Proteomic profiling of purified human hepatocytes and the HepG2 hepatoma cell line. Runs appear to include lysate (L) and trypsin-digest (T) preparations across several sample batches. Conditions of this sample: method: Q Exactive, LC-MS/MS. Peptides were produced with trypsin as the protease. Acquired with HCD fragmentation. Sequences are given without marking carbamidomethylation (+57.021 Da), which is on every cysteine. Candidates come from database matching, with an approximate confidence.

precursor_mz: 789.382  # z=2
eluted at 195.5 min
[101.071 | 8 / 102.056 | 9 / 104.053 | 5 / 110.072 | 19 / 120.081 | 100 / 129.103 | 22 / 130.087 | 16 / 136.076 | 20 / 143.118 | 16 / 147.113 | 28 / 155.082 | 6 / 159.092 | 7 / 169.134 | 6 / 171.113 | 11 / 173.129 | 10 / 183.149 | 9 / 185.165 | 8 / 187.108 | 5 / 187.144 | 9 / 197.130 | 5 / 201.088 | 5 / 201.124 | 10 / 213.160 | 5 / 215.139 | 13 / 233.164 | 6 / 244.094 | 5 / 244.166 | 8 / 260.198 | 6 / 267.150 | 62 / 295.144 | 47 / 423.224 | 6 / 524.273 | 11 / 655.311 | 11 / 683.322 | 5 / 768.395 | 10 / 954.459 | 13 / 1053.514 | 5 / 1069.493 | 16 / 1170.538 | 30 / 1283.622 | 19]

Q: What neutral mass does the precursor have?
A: 1576.749 Da, calculated as (m/z − 1.00728) × 2.

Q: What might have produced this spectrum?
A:
1. FFLTN(+0.98)GEIMTFEK (prob. 0.99)

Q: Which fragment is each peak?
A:
imm(F) 120.081
a2 267.150
b2 295.144
y10 1170.538
y1 147.113
y1-H2O 129.103
y11 1283.622
y9 1069.493
y1-NH3 130.087
internal-LT 215.139
y8 954.459
y5 655.311
y4 524.273
y6 768.395
internal-LT-CO 187.144
imm(E) 102.056
y3 423.224
imm(M) 104.053
internal-LT-H2O 197.130

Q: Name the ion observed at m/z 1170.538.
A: m/z 1170.538, ion y10, the last 10 residues (TNGEIMTFEK), charge 1+.

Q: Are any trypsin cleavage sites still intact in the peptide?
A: Missed sites: 0.